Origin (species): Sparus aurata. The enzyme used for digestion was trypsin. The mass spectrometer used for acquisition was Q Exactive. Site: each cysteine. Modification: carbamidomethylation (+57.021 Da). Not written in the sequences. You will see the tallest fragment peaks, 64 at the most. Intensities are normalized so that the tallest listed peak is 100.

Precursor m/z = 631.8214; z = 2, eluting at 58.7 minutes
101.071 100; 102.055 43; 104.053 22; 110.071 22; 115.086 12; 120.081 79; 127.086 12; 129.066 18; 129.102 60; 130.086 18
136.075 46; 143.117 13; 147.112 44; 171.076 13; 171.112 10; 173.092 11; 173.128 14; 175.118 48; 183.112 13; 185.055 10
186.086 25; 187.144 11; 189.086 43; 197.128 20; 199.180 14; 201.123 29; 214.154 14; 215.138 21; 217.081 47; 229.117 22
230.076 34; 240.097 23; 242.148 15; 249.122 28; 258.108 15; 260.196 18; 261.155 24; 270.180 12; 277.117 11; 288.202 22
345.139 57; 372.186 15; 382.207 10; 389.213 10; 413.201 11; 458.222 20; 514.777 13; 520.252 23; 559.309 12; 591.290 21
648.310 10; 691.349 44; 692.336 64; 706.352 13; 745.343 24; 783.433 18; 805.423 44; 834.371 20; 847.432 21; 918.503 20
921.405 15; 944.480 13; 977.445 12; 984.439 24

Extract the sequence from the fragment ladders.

The precursor ion (m/z 631.8214, charge 2+) has a neutral mass of 1261.628 Da.

Take water plus a proton (19.018) as the start and read the y series from the C-terminus:
y1 147.112: +128.094 = K
y2 261.155: +114.043 = N
y3 389.213: +128.058 = Q
y4 520.252: +131.039 = M
y5 591.290: +71.038 = A
y6 692.336: +101.046 = T
y7 805.423: +113.087 = L/I
y8 918.503: +113.080 = L/I
Subtract the last y ion from the whole peptide (MH+): 344.13 = a stretch of undetermined residues

b ions in order from the N-terminus, measured from a proton (1.007):
b2 217.081: +216.074 = perhaps D + T, or E + S (order unknown)
b3 345.139: +128.058 = Q
b4 458.222: +113.083 = L/I

Reading, N- to C-terminus: (216.074 Da)QLLTAMQNK (unresolved stretches are given as masses). L is written for L/I.

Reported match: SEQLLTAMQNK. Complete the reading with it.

The gap of 216.074 is SE, calculated 216.075.
Calculated mass 1261.634 Da; observed 1261.628 Da.

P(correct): 99%
Peak identities:
* 101.071 = imm(Q)
* 692.336 = y6
* 129.102 = y1-H2O
* 345.139 = b3
* 217.081 = b2
* 147.112 = y1
* 805.423 = y7
* 102.055 = imm(E)
* 189.086 = a2
* 261.155 = y2
* 520.252 = y4
* 104.053 = imm(M)
* 591.290 = y5
* 918.503 = y8
* 458.222 = b4
* 130.086 = y1-NH3
* 372.186 = y3-NH3
* 514.777 = y9-H2O++
* 389.213 = y3